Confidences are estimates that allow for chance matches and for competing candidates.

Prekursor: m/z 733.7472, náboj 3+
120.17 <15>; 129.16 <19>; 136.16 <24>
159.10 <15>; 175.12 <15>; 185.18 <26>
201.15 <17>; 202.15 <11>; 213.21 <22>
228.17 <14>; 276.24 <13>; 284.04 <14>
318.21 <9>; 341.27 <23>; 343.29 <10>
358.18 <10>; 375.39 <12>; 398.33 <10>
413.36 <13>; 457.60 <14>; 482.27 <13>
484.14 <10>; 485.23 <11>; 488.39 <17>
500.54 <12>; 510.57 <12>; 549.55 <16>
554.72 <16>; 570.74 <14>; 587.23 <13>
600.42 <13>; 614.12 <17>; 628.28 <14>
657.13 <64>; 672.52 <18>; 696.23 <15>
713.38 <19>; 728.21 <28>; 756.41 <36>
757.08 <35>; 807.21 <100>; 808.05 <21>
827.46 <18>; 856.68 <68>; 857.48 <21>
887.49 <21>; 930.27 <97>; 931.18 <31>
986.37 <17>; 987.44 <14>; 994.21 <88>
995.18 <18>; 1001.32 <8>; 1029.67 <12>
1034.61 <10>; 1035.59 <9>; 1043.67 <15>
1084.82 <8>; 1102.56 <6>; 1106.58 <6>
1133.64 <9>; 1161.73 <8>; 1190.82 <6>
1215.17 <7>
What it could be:
#1 LVQFVTGIDNIRDVIPFPR (confidence 99%)
PTMs: none
Elemental formula: C102H163N27O27
Mass error: -0.6 ppm
Backbone bonds with an ion: 9 of 18
Measured neutral mass: 2198.220 Da
Fragment annotation:
- 807.21: y14²⁺
- 930.27: y16²⁺
- 994.21: y17²⁺
- 856.68: y15²⁺
- 756.41: y13²⁺
- 185.18: a2
- 341.27: b3
- 213.21: b2
- 614.12: y10²⁺
- 488.39: b4
- 1043.67: y18²⁺
- 120.17: imm. F
- 175.12: y1
- 696.23: y18³⁺
- 587.23: b5
- 500.54: y8²⁺

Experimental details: The sample derives from Arabidopsis thaliana. The peptides come from proteins digested with trypsin. MS used: Orbitrap Fusion. Fragment m/z values are accurate only to about 0.5.